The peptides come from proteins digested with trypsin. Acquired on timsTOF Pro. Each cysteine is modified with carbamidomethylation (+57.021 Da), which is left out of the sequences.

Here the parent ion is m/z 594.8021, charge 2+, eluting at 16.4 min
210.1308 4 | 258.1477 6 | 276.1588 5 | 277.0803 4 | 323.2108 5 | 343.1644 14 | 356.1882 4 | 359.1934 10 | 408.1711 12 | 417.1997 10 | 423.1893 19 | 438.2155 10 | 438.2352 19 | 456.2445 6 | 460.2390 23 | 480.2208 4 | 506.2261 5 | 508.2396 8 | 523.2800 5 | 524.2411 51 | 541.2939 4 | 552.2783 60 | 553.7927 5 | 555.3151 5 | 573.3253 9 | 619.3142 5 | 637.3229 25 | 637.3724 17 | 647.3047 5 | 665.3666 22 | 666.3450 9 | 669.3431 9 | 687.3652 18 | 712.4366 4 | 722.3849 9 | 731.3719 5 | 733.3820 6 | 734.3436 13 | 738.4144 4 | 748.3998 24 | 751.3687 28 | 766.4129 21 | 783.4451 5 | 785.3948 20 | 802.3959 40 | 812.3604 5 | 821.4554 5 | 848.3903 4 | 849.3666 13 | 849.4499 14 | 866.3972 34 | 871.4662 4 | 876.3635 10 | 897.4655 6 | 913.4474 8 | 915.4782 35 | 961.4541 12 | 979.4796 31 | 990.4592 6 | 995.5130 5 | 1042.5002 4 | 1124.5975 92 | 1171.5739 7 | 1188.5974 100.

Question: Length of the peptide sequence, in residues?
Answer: Number of residues: 10.

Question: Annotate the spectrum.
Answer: {"276.1588": "y2", "423.1893": "y3", "524.2411": "y4", "637.3229": "y5", "552.2783": "b5", "665.3666": "b6", "766.4129": "b7", "913.4474": "b8", "1042.5002": "b9", "258.1477": "y2-18", "359.1934": "y3-64", "460.2390": "y4-64", "506.2261": "y4-18", "573.3253": "y5-64", "619.3142": "y5-18", "748.3998": "b7-18", "849.4499": "b8-64", "637.3724": "a6", "738.4144": "a7", "1188.5974": "precursor"}

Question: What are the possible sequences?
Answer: AVFSFLTM(+15.99)EK [95%]

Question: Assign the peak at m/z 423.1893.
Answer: The ion observed at m/z 423.1893 is y3. It represents the last 3 residues (MEK), charge 1+.

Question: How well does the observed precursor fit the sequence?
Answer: Theory gives m/z 594.8021; the error is then 0.0 ppm.

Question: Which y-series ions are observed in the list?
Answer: y2, y3, y4 and y5.